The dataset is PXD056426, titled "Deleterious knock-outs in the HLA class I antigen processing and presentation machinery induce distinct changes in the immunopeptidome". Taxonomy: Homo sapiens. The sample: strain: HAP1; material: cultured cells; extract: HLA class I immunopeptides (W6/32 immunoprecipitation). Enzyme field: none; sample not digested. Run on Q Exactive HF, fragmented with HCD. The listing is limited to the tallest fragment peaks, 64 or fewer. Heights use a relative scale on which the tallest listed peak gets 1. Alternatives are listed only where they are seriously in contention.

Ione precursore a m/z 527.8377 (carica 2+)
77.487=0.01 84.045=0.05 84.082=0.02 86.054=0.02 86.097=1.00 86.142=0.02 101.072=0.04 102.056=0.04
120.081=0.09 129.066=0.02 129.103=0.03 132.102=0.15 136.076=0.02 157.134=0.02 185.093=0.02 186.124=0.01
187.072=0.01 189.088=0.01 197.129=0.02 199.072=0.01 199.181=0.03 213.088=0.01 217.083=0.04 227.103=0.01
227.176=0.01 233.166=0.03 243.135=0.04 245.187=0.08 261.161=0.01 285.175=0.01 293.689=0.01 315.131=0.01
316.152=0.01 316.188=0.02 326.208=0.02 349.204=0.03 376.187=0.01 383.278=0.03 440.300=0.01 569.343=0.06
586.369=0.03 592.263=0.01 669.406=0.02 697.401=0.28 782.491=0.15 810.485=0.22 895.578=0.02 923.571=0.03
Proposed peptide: RLLGEQIIL
Confidence: moderate, 80%
Other candidates: TTRIPQLLL - very low, 15%
Different peptides fit this precursor.
Observed mass: 1053.661 Da
Fragment assignments for the leading candidate: 86.10 = immonium L/I, 697.40 = b6, 810.49 = b7, 782.49 = a7, 132.10 = y1, 245.19 = y2, 569.34 = b5, 84.05 = immonium E-H2O, 102.06 = immonium E, 101.07 = immonium Q, 349.20 = b6(2+), 383.28 = b3, 923.57 = b8, 669.41 = a6, 895.58 = a8, 227.18 = y2-H2O, 285.18 = b5(2+), 440.30 = b4, 187.07 = int. GE, 315.13 = int. GEQ